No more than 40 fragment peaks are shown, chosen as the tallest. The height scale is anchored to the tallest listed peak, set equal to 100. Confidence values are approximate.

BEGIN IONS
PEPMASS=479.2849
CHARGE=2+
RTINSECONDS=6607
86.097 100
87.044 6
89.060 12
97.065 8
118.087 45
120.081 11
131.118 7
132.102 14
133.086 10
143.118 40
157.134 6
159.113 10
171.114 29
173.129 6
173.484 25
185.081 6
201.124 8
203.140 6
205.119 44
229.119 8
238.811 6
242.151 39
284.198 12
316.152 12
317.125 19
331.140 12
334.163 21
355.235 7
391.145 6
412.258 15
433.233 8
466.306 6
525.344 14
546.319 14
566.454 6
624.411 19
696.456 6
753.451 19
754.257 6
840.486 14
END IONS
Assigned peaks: 118.09 -> y1, 205.12 -> y2, 334.16 -> y3, 433.23 -> y4, 546.32 -> y5, 171.11 -> b2, 284.20 -> b3, 412.26 -> b4, 525.34 -> b5, 624.41 -> b6, 753.45 -> b7, 840.49 -> b8, 316.15 -> y3-H2O, 143.12 -> a2, 201.12 -> internal-VE-CO, 229.12 -> internal-VE, 242.15 -> internal-LQ, 355.24 -> internal-ILQ, 86.10 -> immonium L/I
ID: GILQLVESV (prob. 0.99)
Modifications: none
Precursor error: +1.0 ppm
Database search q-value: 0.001
Organism: Homo sapiens
Observed mass: 956.555 Da
Order not fixed by the main ion series: G1-I2

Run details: The biological material was derived from Homo sapiens. Sample conditions: run type: fraction series; strain: SK-N-MC expressing HLA-A*02:01; material: cells; health: Ewing sarcoma; treatment: interferon gamma; dose: 100 IU/mL; time: 24 h; extract: HLA class I peptides (bb7.2 immunoprecipitation); fraction: 7. The peptides were analyzed without enzymatic digestion. Tandem mass spectra were obtained on Orbitrap Fusion by means of HCD fragmentation.